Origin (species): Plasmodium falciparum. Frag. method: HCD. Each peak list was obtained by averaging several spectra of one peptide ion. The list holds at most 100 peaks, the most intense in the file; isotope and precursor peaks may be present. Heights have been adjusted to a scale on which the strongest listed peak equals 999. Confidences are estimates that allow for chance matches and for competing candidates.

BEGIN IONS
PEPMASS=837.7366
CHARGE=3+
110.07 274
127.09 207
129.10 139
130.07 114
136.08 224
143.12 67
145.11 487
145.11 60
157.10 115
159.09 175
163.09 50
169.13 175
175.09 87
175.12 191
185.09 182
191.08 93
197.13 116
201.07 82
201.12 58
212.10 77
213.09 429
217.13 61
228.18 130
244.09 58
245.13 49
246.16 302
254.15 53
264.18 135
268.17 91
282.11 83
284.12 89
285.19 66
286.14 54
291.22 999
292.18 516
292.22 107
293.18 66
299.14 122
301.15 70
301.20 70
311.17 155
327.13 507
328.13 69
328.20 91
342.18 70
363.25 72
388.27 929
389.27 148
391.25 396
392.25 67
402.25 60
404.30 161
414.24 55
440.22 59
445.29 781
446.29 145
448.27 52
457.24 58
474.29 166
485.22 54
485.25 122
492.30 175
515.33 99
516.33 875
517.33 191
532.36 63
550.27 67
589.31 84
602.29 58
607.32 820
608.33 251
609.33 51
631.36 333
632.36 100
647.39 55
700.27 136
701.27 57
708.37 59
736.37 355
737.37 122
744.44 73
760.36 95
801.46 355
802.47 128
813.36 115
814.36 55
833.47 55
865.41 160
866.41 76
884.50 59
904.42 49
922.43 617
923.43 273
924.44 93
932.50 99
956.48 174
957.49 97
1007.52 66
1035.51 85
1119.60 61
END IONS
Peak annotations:
* 145.11 = tag ion
* 159.09 = immonium W
* 185.09 = int PD-CO
* 201.12 = int VT
* 213.09 = int PD
* 244.09 = int DAG
* 264.18 = a(1)
* 268.17 = int GIP
* 286.14 = int GLD
* 291.22 = y(1)
* 292.18 = b(1)
* 292.22 = y(1) isotope
* 293.18 = b(1) isotope
* 327.13 = int PDN
* 328.13 = int PDN isotope
* 363.25 = a(2)
* 388.27 = y(2)
* 389.27 = y(2) isotope
* 391.25 = b(2)
* 392.25 = b(2) isotope
* 440.22 = int IPDN
* 445.29 = y(3)
* 446.29 = y(3) isotope
* 474.29 = b(3)-H2O
* 492.30 = b(3)
* 516.33 = y(4)
* 517.33 = y(4) isotope
* 589.31 = b(4)-H2O
* 607.32 = b(4)
* 608.33 = b(4) isotope
* 609.33 = b(4) 2nd isotope
* 631.36 = y(5)
* 632.36 = y(5) isotope
* 708.37 = a(5)
* 736.37 = b(5)
* 737.37 = b(5) isotope
* 744.44 = y(6)
* 801.46 = y(7)
* 802.47 = y(7) isotope
* 865.41 = b(6)
* 866.41 = b(6) isotope
* 884.50 = y(8)-CH4SO
* 904.42 = b(7)-H2O
* 922.43 = b(7)
* 923.43 = b(7) isotope
* 924.44 = b(7) 2nd isotope
* 1007.52 = a(8)
* 1035.51 = b(8)
Call: (itraq4)-FVTDEEGIPDNW(ox)M(ox)GLDAGPK(itraq4)
Match confidence: 0.95
Modified residues: an iTRAQ 4-plex tag on the N-terminus, oxidation on W12, oxidation on M13 and an iTRAQ 4-plex tag on K20; Elemental formula: C105[13C]6H167N25[15N]2O37S; Monoisotopic mass: 2510.1879 Da; Protein match: Phosphoglycerate kinase (PGK, P27362); Organism: Plasmodium falciparum